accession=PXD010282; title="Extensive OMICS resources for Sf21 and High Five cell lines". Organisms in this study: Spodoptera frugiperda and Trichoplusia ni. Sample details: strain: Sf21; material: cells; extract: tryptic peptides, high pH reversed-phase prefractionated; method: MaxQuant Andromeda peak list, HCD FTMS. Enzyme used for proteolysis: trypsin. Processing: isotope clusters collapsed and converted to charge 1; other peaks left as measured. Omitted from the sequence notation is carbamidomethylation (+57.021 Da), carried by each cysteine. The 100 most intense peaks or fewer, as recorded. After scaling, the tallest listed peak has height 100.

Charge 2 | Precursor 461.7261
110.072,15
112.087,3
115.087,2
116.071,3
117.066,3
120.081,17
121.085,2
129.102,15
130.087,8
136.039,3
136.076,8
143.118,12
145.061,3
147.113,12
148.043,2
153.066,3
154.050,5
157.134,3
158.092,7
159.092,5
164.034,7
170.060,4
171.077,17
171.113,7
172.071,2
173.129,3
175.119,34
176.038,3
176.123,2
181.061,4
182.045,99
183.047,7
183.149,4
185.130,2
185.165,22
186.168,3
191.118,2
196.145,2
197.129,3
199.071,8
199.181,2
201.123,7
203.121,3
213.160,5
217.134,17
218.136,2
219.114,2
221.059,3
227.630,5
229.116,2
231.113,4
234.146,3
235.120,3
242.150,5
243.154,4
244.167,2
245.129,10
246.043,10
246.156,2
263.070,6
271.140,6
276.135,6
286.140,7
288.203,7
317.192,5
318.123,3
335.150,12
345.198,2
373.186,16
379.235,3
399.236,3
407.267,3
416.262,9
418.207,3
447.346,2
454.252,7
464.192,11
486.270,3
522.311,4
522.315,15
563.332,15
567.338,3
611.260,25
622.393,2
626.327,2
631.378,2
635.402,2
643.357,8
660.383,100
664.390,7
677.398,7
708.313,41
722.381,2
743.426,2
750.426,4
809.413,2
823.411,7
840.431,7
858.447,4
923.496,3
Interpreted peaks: 175.119 (y1 +R) | 288.203 (y2 +L) | 416.262 (y3 +Q) | 563.332 (y4 +F) | 660.383 (y5 +P) | 263.070 (b2 +DM[+15.9949]) | 158.092 (y1-17) | 399.236 (y3-17) | 643.357 (y5-17) | 743.426 (y6-64) | 199.071 (b2-64) | 373.186 (int(PFQ)) | 486.270 (int(PFQL)) | 112.087 (immonium R-17) | 120.081 (immonium F) | 121.085 (immonium F 13C) | 176.123 (y1 13C)
Match: DM[+15.9949]PFQLR 0.98
Mods: oxidation on M2
Formula: C40H63N11O12S
Calculated mass: 921.4378 Da
Matched intensity: 29%
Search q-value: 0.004
From protein: Mediator of RNA polymerase II transcription subunit 18 (LOC118262652, A0A2H1W0Z3)
Protein's organism: Spodoptera frugiperda
Precursor neutral mass: 921.438 Da
Order not shown by the fragments: D1-M2